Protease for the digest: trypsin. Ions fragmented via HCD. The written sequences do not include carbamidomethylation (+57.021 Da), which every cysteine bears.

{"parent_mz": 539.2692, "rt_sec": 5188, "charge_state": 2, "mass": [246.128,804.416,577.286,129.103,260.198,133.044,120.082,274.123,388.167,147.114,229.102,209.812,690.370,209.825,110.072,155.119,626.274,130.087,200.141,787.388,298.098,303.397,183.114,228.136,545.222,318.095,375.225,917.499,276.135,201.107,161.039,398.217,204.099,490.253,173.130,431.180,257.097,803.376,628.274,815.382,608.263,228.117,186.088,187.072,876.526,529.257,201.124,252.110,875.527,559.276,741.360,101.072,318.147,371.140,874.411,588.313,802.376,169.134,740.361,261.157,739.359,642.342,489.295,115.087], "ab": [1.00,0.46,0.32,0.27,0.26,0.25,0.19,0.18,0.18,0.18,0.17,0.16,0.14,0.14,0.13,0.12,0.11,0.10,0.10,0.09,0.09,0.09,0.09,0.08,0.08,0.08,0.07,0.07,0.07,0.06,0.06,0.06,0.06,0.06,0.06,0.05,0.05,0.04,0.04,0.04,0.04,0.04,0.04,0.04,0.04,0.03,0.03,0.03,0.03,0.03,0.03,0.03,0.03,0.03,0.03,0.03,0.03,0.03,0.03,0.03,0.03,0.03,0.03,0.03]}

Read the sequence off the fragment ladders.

The precursor at m/z 539.2692 with charge 2+ has a neutral mass of 1076.524 Da.

Reading the y ions from the C-terminus, with water plus a proton (19.018) as the start:
y1 147.114: +128.096 = K
y2 260.198: +113.084 = L/I
y3 375.225: +115.027 = D
y4 490.253: +115.028 = D
y5 577.286: +87.033 = S
y6 690.370: +113.084 = L/I
y7 804.416: +114.046 = N
y8 917.499: +113.083 = L/I
Last y -> MH+ (whole peptide): 160.03 = C(+57.02)

Stepping through the b ions from the N-terminus, beginning from a proton (1.007):
b2 274.123: +273.116 = a gap, perhaps C(+57.02) + L/I, or S + W
b3 388.167: +114.044 = N

The peptide that matches is CLNISDDLK, with a calculated mass of 1076.517 Da. Telling L from I takes more than these masses.

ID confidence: 0.99
Fragment matches: y1-H2O = 129.10, y1-NH3 = 130.09, a1 = 133.04, y1 = 147.11, internal-IS-CO = 173.13, internal-IS-H2O = 183.11, internal-LN-CO = 200.14, internal-IS = 201.12, internal-LN = 228.14, a2 = 246.13, y2 = 260.20, b2 = 274.12, internal-SDD = 318.10, b3-NH3 = 371.14, y3 = 375.23, b3 = 388.17, internal-ISDD = 431.18, y4 = 490.25, y5-H2O = 559.28, y5 = 577.29, y6 = 690.37, y7-NH3 = 787.39, y7 = 804.42, y8 = 917.50